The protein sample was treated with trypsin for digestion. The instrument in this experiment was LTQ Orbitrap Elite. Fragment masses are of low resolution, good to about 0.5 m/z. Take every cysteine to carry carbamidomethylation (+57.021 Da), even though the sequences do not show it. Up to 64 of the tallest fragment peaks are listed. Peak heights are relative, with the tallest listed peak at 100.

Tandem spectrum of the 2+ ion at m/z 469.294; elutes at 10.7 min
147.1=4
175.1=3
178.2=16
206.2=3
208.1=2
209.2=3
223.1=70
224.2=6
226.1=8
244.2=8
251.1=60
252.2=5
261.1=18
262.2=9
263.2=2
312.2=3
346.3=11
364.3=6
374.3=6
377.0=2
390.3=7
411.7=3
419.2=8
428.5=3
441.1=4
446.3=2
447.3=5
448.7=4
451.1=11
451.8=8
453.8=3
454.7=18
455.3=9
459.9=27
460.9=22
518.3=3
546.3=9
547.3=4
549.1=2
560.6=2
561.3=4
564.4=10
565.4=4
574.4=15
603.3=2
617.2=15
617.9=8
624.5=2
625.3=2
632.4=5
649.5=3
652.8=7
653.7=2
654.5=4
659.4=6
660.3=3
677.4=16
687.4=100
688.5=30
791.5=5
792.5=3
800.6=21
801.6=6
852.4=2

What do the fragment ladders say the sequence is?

The precursor's neutral mass is 936.573 Da, given m/z 469.294 and charge 2+.

y series, reading in from the C-terminus, initial value water plus a proton (19.018):
y1 147.1: +128.1 = K/Q
y2 261.1: +114.0 = N
y3 374.3: +113.2 = L/I
y5 574.4: +200.1 = a gap, perhaps A + E, or L/I + S, or T + V
y6 687.4: +113.0 = L/I
y7 800.6: +113.2 = L/I
MH+ minus the last y ion: 137.0 = H

b ions, from the N-terminus, starting at a proton (1.007):
b2 251.1: +250.1 = a gap, perhaps H + L/I, or S + Y
b3 364.3: +113.2 = L/I
b5 564.4: +200.1 = a gap, perhaps A + E, or L/I + S, or T + V
b6 677.4: +113.0 = L/I
b7 791.5: +114.1 = N
From the last b ion to the whole peptide (MH+, less water): 128.1 = K/Q

Reading, N- to C-terminus: HLL<gap 200.1>LN(K/Q) (unresolved stretches are given as masses). Each L may be isoleucine.

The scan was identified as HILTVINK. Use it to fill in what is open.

- TV: calculated 200.116, observed 200.1
Its calculated mass is 936.576 Da, and the precursor gives 936.573.

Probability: 99%
Fragment assignments:
687.4  y6
223.1  a2
251.1  b2
688.5  y6 isotope
800.6  y7
261.1  y2
677.4  b6
574.4  y5
346.3  b3-H2O
564.4  b5
546.3  b5-H2O
455.3  y4-H2O
244.2  y2-NH3
801.6  y7 isotope
659.4  b6-H2O
374.3  y3
364.3  b3
791.5  b7
447.3  b4-H2O
565.4  b5 isotope
147.1  y1
547.3  b5-H2O isotope
792.5  b7 isotope
649.5  a6
660.3  b6-H2O isotope